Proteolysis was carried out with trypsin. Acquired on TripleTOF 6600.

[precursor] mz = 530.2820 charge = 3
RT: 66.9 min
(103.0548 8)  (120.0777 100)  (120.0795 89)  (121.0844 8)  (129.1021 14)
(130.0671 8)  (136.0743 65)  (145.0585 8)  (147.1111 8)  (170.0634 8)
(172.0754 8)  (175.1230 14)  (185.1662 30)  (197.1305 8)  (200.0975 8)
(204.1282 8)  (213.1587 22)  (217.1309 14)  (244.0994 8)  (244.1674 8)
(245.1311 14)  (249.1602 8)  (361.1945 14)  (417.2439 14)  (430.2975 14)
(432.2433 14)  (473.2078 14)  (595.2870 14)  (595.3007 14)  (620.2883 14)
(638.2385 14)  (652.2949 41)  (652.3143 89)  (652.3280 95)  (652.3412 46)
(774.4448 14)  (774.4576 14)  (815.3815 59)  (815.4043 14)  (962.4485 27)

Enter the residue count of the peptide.
Its length is 13 residues.

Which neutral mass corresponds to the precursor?
1587.824 Da, calculated as (m/z − 1.00728) × 3.

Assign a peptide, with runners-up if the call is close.
IVLGFPFYGYAWR
Probability correct: 95%
Other possibilities: LVLGFPFYGYAWR 5%
Mass alone cannot separate the I and L versions.

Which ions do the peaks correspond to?
mz,ion
120.0795,F immonium
652.3143,y5
136.0743,Y immonium
815.3815,y6
185.1662,a2
962.4485,y7
213.1587,b2
175.1230,y1
217.1309,internal FP-CO
245.1311,internal FP
361.1945,y2
417.2439,internal VLGF
432.2433,y3
473.2078,y7-NH3(2+)
595.2870,y9-NH3(2+)
595.3007,y4
774.4576,b7
121.0844,F immonium 13C

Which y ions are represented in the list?
y1, y2, y3, y4, y5, y6 and y7.

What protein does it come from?
Chitotriosidase-1 (CHIT1_8, A0A438C8K0), residues 298 to 310 (shared; other genes: 8).